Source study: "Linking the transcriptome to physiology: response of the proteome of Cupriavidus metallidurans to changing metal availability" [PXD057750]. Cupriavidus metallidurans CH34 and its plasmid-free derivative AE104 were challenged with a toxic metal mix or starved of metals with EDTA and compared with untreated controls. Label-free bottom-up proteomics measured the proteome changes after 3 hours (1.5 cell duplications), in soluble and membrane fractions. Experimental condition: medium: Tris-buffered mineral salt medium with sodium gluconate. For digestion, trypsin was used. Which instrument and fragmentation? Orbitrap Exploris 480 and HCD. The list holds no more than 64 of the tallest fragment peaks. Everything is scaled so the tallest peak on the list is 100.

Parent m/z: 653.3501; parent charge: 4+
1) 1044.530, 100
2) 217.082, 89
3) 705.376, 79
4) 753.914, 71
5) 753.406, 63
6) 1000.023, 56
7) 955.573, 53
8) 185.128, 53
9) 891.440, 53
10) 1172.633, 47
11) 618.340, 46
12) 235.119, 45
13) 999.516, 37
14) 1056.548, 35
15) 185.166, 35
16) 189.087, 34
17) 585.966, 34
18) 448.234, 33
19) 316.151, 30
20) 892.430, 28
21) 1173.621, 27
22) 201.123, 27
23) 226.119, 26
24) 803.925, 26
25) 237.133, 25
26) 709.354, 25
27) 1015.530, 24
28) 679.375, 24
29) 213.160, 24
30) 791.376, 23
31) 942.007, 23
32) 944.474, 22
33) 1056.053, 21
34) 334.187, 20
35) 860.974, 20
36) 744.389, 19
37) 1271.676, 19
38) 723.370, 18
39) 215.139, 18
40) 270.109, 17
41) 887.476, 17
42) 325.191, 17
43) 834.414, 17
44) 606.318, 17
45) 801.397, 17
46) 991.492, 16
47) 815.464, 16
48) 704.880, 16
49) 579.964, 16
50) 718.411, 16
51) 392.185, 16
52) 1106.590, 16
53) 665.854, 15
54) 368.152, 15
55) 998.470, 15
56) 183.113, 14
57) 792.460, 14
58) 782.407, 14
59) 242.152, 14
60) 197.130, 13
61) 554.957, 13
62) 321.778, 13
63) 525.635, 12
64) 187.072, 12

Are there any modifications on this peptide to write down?
None to report.

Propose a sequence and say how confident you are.
LASEVLDYITPHVKPGVTTGELDR
Confidence: 0.99
Not ruled out: none

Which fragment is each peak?
791.376: y7, 1044.530: y10, 1172.633: y11, 1271.676: y12, 704.880: y13(2+), 753.406: y14(2+), 803.925: y15(2+), 942.007: y17(2+), 999.516: y18(2+), 1056.053: y19(2+), 185.128: b2, 891.440: b8, 860.974: b16(2+), 744.389: y14-18(2+), 316.151: int(SEV), 334.187: int(PHV), 753.914: y14(2+) iso1, 1000.023: y18(2+) iso1, 1056.548: y19(2+) iso1

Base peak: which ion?
The ion observed at m/z 1044.530 is y10. It represents the last 10 residues (PGVTTGELDR), charge 1+.